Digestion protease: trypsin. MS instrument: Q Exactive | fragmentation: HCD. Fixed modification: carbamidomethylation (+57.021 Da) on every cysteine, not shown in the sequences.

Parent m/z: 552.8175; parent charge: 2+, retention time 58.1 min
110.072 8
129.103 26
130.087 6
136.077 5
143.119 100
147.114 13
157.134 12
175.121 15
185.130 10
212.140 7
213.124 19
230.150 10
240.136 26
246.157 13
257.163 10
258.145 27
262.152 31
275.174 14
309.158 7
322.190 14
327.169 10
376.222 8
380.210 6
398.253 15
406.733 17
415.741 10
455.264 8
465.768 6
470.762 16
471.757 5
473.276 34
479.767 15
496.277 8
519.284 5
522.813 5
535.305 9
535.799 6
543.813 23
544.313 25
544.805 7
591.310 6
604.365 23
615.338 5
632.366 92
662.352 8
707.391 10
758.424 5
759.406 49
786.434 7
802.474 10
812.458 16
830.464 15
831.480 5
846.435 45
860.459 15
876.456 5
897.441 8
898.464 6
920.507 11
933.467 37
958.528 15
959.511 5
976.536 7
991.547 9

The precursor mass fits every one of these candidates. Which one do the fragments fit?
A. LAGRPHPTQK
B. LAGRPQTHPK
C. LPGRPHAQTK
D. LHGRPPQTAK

A - LAGRPHPTQK.

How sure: 99%
Ion assignments: 147.114 y1 +K, 275.174 y2 +Q, 376.222 y3 +T, 473.276 y4 +P, 707.391 y6 +PH, 920.507 y8 +GR, 991.547 y9 +A, 496.277 y9++, 185.130 b2 +LA, 398.253 b4 +GR, 632.366 b6 +PH, 830.464 b8 +PT, 415.741 b8++, 958.528 b9 +Q, 479.767 b9++, 129.103 y1-H2O, 130.087 y1-NH3, 257.163 y2-H2O, 258.145 y2-NH3, 455.264 y4-H2O, 615.338 b6-NH3, 812.458 b8-H2O, 406.733 b8-H2O++, 470.762 b9-H2O++, 157.134 a2, 802.474 a8, 543.813 prec-H2O++, 544.313 prec-NH3++, 309.158 internal PTQ-H2O, 327.169 internal PTQ, 110.072 imm H